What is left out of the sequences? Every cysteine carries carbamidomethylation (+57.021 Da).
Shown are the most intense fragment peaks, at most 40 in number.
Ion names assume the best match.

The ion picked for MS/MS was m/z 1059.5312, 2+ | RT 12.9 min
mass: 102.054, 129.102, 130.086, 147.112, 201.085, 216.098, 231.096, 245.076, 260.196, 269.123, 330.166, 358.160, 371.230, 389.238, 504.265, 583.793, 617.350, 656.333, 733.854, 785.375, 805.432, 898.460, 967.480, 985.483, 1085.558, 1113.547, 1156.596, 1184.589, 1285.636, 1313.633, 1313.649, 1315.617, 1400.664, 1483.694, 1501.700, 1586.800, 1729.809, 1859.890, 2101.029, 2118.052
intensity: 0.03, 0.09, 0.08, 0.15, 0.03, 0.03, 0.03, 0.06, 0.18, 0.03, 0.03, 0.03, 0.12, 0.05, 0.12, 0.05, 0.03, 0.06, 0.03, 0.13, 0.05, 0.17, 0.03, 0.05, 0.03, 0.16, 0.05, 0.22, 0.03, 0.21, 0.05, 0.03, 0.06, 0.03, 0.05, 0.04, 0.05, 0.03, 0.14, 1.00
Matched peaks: y1 (147.112), y2 (260.196), y3 (389.238), y4 (504.265), y5 (617.350), y7 (805.432), b5 (656.333), b6 (785.375), b7 (898.460), b8 (985.483), b9 (1113.547), b10 (1184.589), b11 (1313.633), b12 (1400.664), b13 (1501.700), b15 (1729.809), y1-H2O (129.102), y1-NH3 (130.086), y3-H2O (371.230), b2-NH3 (269.123), b8-H2O (967.480), b10-H2O^2+ (583.793), b13-H2O (1483.694), a1 (102.054), a9 (1085.558), a10 (1156.596), a11 (1285.636), precursor (2118.052), int AE (201.085), int SQ (216.098), int DE (245.076), int ELS (330.166), int IDE (358.160)
Proposed sequence: ERLQEELSQAESTIDELK
P(correct): 98%
Molecular formula: C88H148N24O36 | Calculated mass: 2117.0488 Da | Matched intensity: 91% | Backbone bonds with an ion: 13 of 17 | Precursor neutral mass: 2117.048 Da

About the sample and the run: Experimental condition: material: cells. Digestion was done with trypsin. Recorded on Orbitrap Fusion Lumos.